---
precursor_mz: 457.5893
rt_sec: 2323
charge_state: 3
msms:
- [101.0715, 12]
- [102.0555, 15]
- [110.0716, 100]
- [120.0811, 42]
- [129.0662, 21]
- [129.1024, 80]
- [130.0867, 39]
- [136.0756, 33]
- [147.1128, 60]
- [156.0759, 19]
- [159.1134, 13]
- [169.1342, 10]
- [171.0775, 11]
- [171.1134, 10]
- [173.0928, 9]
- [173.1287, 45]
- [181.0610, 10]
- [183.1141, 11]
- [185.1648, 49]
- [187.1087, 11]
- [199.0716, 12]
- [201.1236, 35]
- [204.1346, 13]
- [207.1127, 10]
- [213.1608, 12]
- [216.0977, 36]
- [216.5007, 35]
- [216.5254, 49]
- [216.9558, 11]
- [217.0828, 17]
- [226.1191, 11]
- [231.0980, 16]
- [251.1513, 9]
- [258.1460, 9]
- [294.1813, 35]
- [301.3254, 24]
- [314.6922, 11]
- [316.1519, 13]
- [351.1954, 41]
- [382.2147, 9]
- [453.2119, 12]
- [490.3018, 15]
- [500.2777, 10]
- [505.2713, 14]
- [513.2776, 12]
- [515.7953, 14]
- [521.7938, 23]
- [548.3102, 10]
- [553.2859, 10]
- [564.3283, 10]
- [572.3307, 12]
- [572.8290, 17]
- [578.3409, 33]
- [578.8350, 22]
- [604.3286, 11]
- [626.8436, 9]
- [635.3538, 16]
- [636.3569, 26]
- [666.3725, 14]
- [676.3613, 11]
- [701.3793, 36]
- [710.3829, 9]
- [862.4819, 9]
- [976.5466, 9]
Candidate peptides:
* TNIQRGPNPVFK - 0.99
Modifications: none | Intensity explained: 31% | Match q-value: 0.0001
Assignments:
- immonium Q, 101.0715
- immonium F, 120.0811
- y1-H2O, 129.1024
- y1-NH3, 130.0867
- y1, 147.1128
- b2-NH3, 199.0716
- b2, 216.0977
- y2, 294.1813
- y4, 490.3018
- y9-NH3++, 513.2776
- y9++, 521.7938
- y10++, 578.3409
- y11-NH3++, 626.8436
- y11++, 635.3538

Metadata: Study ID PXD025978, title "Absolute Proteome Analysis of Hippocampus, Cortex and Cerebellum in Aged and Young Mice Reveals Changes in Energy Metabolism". Species: Mus musculus. Sample conditions: strain: C57BL/10J; extract: SDS lysate, MED FASP LysC and trypsin digest. Enzymatic digestion was performed using trypsin. Which instrument and fragmentation? Q Exactive HF and HCD.